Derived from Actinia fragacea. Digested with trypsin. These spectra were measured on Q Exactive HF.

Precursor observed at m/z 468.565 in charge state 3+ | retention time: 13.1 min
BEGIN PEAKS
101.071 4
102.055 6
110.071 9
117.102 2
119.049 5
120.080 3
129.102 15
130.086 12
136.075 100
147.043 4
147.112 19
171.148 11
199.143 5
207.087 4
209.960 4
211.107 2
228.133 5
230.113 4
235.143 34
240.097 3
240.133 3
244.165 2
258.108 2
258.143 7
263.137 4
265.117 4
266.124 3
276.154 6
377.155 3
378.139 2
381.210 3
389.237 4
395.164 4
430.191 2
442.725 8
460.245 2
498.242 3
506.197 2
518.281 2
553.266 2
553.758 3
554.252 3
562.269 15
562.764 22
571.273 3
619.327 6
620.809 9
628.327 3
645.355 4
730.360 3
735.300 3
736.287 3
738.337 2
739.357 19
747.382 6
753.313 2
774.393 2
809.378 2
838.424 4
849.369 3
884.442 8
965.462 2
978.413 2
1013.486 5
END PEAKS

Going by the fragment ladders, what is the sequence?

The precursor has m/z 468.565 and charge 3+, which gives a neutral mass of 1402.673 Da.

y series read C-terminus first; origin at water plus a proton (19.018):
y1 147.112: +128.094 = K
y2 276.154: +129.042 = E
y3 389.237: +113.083 = L/I
y4 518.281: +129.044 = E
y5 619.327: +101.046 = T
y6 747.382: +128.055 = Q
y7 884.442: +137.060 = H
y8 1013.486: +129.044 = E
Subtracting the last y ion from MH+: 390.19 = a gap, left open

The steps fix [390.19 Da]EHQTELEK, where a mass stands for residues that they leave open. I and L are not distinguished.

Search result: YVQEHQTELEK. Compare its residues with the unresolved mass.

- YVQ: calculated 390.190, observed 390.19
The whole peptide comes to 1402.673 Da, against 1402.673 measured.

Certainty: 0.99
Fragment annotation: 101.071 -> imm(Q) | 102.055 -> imm(E) | 110.071 -> imm(H) | 129.102 -> y1-H2O | 130.086 -> y1-NH3 | 136.075 -> imm(Y) | 147.112 -> y1 | 228.133 -> internal VQ | 230.113 -> internal QT | 235.143 -> a2 | 240.097 -> internal QE-H2O | 258.108 -> internal QE | 258.143 -> y2-H2O | 263.137 -> b2 | 266.124 -> internal HQ | 276.154 -> y2 | 377.155 -> internal QEH-H2O | 389.237 -> y3 | 395.164 -> internal QEH | 442.725 -> y7²⁺ | 498.242 -> y8-H2O²⁺ | 518.281 -> y4 | 562.269 -> y9-H2O²⁺ | 562.764 -> y9-NH3²⁺ | 571.273 -> y9²⁺ | 619.327 -> y5 | 620.809 -> y10²⁺ | 730.360 -> y6-NH3 | 747.382 -> y6 | 884.442 -> y7 | 1013.486 -> y8